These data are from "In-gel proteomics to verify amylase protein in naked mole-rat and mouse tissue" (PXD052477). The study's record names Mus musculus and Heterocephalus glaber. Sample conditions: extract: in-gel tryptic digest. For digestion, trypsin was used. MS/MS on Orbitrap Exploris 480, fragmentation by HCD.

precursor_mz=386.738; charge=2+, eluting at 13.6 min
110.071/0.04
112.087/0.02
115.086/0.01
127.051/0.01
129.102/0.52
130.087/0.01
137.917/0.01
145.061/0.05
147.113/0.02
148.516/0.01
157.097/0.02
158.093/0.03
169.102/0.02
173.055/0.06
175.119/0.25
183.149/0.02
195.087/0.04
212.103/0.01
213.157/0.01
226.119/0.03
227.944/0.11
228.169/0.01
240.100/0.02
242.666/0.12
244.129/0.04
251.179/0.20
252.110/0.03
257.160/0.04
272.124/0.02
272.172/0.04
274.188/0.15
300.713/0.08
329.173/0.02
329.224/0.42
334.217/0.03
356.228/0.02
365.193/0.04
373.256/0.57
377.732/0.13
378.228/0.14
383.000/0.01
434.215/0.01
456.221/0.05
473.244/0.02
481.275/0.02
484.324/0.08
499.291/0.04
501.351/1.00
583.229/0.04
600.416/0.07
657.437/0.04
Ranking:
  N(deam)GVKVVR (prob. 0.99)
PTMs: deamidation on N1 | Formula: C33H61N11O10 | Cleavages seen: 6 of 6 | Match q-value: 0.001 | Precursor neutral mass: 771.461 Da | Residues whose order the peaks leave open: none
Fragment ions: 112.087: immonium R-NH3, 129.102: GV-CO internal, 145.061: a2, 157.097: GV internal, 158.093: y1-NH3, 173.055: b2, 175.119: y1, 228.169: VK internal, 242.666: y4-NH3 2+, 244.129: a3, 251.179: y4 2+, 257.160: y2-NH3, 272.124: b3, 274.188: y2, 300.713: y5 2+, 329.224: y6 2+, 356.228: y3-NH3, 373.256: y3, 377.732: prec-H2O 2+, 378.228: prec-NH3 2+, 481.275: b5-H2O, 484.324: y4-NH3, 499.291: b5, 501.351: y4, 600.416: y5, 657.437: y6